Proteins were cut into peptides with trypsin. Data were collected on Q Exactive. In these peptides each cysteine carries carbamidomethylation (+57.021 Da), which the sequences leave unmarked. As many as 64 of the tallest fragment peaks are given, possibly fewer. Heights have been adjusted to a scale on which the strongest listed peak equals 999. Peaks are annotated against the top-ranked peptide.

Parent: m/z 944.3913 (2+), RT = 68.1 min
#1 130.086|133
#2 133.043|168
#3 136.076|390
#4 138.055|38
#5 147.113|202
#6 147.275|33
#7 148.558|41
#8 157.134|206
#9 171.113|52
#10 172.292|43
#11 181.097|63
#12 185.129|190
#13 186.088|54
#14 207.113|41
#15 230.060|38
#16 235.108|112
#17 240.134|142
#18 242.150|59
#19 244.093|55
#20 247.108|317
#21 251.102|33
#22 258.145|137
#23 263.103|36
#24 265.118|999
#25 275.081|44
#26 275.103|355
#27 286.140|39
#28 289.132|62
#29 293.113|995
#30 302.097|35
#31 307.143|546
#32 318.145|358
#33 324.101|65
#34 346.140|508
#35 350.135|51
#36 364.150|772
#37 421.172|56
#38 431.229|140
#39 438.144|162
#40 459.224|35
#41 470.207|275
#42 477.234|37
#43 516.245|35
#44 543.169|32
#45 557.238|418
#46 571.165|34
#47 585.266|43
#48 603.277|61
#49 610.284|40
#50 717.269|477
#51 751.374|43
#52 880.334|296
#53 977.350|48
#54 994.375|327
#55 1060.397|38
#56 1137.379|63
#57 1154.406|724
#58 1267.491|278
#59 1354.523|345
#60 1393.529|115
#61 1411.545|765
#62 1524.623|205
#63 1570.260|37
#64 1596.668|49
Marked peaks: 147.113 = y1 +K; 307.143 = y2 +C; 470.207 = y3 +Y; 557.238 = y4 +S; 717.269 = y5 +C; 880.334 = y6 +Y; 994.375 = y7 +N; 1154.406 = y8 +C; 1267.491 = y9 +L; 1354.523 = y10 +S; 1411.545 = y11 +G; 1524.623 = y12 +L; 293.113 = b2 +EY; 364.150 = b3 +A; 477.234 = b4 +L; 130.086 = y1-17; 289.132 = y2-18; 977.350 = y7-17; 1137.379 = y8-17; 1393.529 = y11-18; 275.103 = b2-18; 346.140 = b3-18; 459.224 = b4-18; 516.245 = b5-18; 603.277 = b6-18; 265.118 = a2; 157.134 = int. AL-28; 171.113 = int. LG; 185.129 = int. AL; 207.113 = int. YA-28; 235.108 = int. YA; 240.134 = int. LGS-18; 242.150 = int. ALG; 251.102 = int. SY; 258.145 = int. LGS; 275.081 = int. CN; 324.101 = int. YC; 438.144 = int. CNY; 571.165 = int. CSYC; 133.043 = C(cam) immonium; 136.076 = Y immonium
Proposed peptides:
#1 EYALGSLCNYCSYCK, very strong, 99%
Elemental formula: C80H118N20O27S3; Precursor mass error: +2.3 ppm; Bonds covered: 13 of 14; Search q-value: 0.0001; Neutral mass: 1886.768 Da